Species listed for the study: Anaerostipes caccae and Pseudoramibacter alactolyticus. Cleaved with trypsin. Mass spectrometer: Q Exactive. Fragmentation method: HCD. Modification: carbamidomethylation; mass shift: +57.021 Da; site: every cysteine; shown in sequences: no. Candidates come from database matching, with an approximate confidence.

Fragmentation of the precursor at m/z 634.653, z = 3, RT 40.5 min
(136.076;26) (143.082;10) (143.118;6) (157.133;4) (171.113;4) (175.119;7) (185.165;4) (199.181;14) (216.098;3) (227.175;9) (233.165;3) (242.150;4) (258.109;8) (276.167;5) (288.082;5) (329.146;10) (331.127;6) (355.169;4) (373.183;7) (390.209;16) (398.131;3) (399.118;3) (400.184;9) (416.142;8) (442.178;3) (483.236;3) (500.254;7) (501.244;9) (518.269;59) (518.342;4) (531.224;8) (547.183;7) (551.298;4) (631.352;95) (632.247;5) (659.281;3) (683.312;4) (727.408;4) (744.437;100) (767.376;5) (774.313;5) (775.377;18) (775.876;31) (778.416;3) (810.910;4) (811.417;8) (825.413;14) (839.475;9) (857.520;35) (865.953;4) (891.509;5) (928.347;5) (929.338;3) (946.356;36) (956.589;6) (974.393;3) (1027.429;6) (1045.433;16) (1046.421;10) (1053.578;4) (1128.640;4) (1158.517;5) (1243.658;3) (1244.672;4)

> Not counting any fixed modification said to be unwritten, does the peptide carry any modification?
Nope.

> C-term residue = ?
The residue is arginine (R).

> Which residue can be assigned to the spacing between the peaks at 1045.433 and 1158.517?
The interval measures 113.084 and matches leucine or isoleucine (L/I), residue mass 113.084.

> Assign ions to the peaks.
y1 +R	175.119
y2 +T	276.167
y3 +N	390.209
y4 +Q	518.269
y5 +L	631.352
y6 +L	744.437
y7 +I	857.520
y8 +V	956.589
y10 +GD	1128.640
y11 +D	1243.658
b2 +AA	143.082
b4 +AD	329.146
b5 +A	400.184
b6 +M	531.224
b7 +Q	659.281
b8 +D	774.313
b10 +GD	946.356
b11 +V	1045.433
b12 +I	1158.517
y3-17	373.183
y4-18	500.254
y4-17	501.244
y6-17	727.408
b10-18	928.347
b10-17	929.338
internal-IL-28	199.181
internal-NT	216.098
internal-IL	227.175
internal-LQ	242.150
internal-AAD	258.109
internal-DGD	288.082
internal-QDGD	416.142
y11 iso1	1244.672

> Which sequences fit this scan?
{"AAADAMQDGDVILLQNTR": "very high"}

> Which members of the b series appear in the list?
b2, b4, b5, b6, b7, b8, b10, b11 and b12.

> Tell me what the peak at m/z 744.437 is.
m/z 744.437 is assigned as y6, that is, the last 6 residues (LLQNTR), charge 1+.

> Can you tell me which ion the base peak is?
The m/z 744.437 peak is y6, meaning the last 6 residues (LLQNTR), charge 1+.

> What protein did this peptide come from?
Phosphoglycerate kinase (pgk, B0MGD2, Anaerostipes caccae), residues 104 to 121.